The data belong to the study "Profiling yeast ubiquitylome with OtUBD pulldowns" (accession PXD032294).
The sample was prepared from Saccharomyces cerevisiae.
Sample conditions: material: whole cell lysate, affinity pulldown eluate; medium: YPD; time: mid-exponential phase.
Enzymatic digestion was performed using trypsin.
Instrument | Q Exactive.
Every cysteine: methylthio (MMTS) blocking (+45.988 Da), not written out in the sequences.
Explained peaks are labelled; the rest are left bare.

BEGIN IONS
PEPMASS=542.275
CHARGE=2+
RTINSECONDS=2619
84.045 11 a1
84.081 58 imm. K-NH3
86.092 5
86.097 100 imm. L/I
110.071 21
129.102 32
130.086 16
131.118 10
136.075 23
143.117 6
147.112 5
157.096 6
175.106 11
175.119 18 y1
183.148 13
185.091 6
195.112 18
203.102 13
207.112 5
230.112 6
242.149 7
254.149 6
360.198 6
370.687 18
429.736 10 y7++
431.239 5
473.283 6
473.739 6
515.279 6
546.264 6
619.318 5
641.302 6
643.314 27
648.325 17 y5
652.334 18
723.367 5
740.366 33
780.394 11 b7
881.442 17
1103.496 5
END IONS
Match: [Gln->pyro-Glu]-QNPISKEER
Match confidence: confident
Other contenders: none
Chemical formula: C45H74N14O17 | Intensity explained: 37% | Cleavages seen: 4 of 8 | From protein: Rab GDP-dissociation inhibitor (GDI1, P39958) | Organism: Saccharomyces cerevisiae | Order taken from the database: Q1-N2, P3-I4, S5-E7